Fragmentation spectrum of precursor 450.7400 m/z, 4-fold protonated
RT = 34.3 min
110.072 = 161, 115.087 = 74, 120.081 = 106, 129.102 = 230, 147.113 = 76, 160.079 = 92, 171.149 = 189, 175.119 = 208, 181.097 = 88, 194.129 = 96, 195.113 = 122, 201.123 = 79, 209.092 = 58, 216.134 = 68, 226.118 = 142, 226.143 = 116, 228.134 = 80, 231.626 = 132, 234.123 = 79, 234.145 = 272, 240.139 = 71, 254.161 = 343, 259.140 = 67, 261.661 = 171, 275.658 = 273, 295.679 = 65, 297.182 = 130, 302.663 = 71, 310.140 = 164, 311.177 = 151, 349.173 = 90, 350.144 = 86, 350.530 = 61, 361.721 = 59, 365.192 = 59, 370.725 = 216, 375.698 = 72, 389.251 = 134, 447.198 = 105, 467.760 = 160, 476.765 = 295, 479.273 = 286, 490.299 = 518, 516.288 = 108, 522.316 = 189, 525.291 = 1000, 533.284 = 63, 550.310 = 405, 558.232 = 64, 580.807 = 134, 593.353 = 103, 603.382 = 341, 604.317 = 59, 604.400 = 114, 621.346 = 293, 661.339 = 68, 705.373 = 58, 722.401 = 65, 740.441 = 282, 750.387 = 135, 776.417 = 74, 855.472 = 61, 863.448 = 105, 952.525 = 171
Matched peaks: 175.119 (y1) | 389.251 (y3) | 490.299 (y4) | 603.382 (y5) | 740.441 (y6) | 370.725 (y6^2+) | 855.472 (y7) | 952.525 (y8) | 476.765 (y8^2+) | 525.291 (y9^2+) | 350.530 (y9^3+) | 254.161 (b2) | 479.273 (b4) | 240.139 (b4^2+) | 550.310 (b5) | 275.658 (b5^2+) | 621.346 (b6) | 311.177 (b6^2+) | 750.387 (b7) | 375.698 (b7^2+) | 259.140 (y2-NH3) | 361.721 (y6-H2O^2+) | 467.760 (y8-H2O^2+) | 516.288 (y9-H2O^2+) | 580.807 (y10-H2O^2+) | 231.626 (b4-NH3^2+) | 533.284 (b5-NH3) | 604.317 (b6-NH3) | 302.663 (b6-NH3^2+) | 522.316 (a5) | 593.353 (a6) | 195.113 (int PP) | 226.118 (int PQ) | 310.140 (int PPD) | 350.144 (int PDH) | 447.198 (int PPDH) | 110.072 (Imm-H)
Proposed sequence: PRPQAAEPPDHLTITR isolated at M+1
Est. probability: 90%
PTMs: none
Elemental formula: C78H127N25O24
Backbone bonds with an ion: 12 of 15

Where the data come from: Species sampled: Homo sapiens. The technique used to fragment the peptides was HCD.